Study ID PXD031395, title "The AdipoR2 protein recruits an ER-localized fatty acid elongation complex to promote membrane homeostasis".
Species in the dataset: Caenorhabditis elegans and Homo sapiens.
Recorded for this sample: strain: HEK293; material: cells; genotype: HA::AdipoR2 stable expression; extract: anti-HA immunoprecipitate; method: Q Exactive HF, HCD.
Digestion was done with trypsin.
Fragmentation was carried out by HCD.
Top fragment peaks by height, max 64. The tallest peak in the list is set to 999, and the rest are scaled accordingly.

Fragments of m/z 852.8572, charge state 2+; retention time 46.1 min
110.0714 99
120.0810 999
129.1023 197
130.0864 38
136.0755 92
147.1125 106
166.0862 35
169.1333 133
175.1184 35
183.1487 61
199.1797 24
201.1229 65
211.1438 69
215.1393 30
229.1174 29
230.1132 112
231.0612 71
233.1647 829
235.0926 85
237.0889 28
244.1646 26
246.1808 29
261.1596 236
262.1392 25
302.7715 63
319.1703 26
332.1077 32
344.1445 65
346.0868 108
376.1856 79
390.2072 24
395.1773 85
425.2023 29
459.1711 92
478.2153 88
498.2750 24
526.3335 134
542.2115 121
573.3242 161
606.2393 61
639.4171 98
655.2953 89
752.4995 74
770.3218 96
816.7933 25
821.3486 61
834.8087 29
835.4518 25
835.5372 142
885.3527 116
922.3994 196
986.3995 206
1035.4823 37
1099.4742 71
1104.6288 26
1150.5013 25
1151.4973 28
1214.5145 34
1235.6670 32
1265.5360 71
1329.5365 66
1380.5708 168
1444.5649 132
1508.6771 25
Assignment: FLDDDLTDDIM[+15.9949]C[+45.9877]VK
Match confidence: probable, 90%
Elemental formula: C71H113N15O27S3 | Intensity explained: 72% | Bonds covered: 12 of 13 | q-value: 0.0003 | Protein's organism: Bos taurus | Residues whose order the peaks leave open: F1-L2
Marked peaks: 120.0810 -> Imm-F; 129.1023 -> y1-H2O; 130.0864 -> y1-NH3; 147.1125 -> y1; 201.1229 -> int LD-CO; 215.1393 -> int LT; 229.1174 -> int LD; 231.0612 -> int DD; 233.1647 -> a2; 246.1808 -> y2; 261.1596 -> b2; 332.1077 -> int TDD; 344.1445 -> int LDD; 346.0868 -> int DDD; 376.1856 -> b3; 395.1773 -> y3; 459.1711 -> int LDDD; 478.2153 -> y4-CH4SO; 542.2115 -> y4; 606.2393 -> b5; 655.2953 -> y5; 770.3218 -> y6; 821.3486 -> y7-CH4SO; 885.3527 -> y7; 922.3994 -> y8-CH4SO; 986.3995 -> y8; 1035.4823 -> y9-CH4SO; 1099.4742 -> y9; 1214.5145 -> y10; 1265.5360 -> y11-CH4SO; 1329.5365 -> y11; 1380.5708 -> y12-CH4SO; 1444.5649 -> y12